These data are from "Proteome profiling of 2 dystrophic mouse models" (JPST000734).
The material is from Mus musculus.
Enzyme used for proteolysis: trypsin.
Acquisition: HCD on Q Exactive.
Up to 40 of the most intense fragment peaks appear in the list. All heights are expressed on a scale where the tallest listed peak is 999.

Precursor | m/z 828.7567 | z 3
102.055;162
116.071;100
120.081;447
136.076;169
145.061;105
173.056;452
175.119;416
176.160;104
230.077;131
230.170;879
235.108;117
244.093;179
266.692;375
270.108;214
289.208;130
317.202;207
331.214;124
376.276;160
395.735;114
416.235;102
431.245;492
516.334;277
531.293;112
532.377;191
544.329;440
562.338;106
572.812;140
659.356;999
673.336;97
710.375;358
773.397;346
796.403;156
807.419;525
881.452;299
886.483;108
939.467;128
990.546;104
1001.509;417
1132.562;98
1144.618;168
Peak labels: y1 +R (175.119) | y2 +K[TMT6plex] (532.377) | y2²⁺ (266.692) | y3²⁺ +E (331.214) | y4²⁺ +E (395.735) | y6 +AE (990.546) | y7²⁺ +A (531.293) | b1 +[TMT6plex]-S (317.202) | b2 +N (431.245) | b3 +L (544.329) | b4 +N[Deamidated] (659.356) | b5 +N (773.397) | b6 +I (886.483) | b7 +D (1001.509) | y8-CH4SO (1144.618) | a1 (289.208) | a3 (516.334) | prec-CH4SO³⁺ (807.419) | internal N[Deamidated]N (230.077) | E immonium (102.055) | F immonium (120.081) | cleaved tag (230.170)
Candidate sequences:
1) [TMT6plex]-SNLN[Deamidated]NIDFQM[Oxidation]AAEEEK[TMT6plex]R	high
Modifications: a TMT 6/10/11-plex tag on the N-terminus, deamidation on N4, oxidation on M10 and a TMT 6/10/11-plex tag on K16
Monoisotopic mass: 2483.2368 Da
Intensity explained: 70%
Bond coverage: 13 of 16
Order not fixed by the main ion series: F8-M10, A12-E13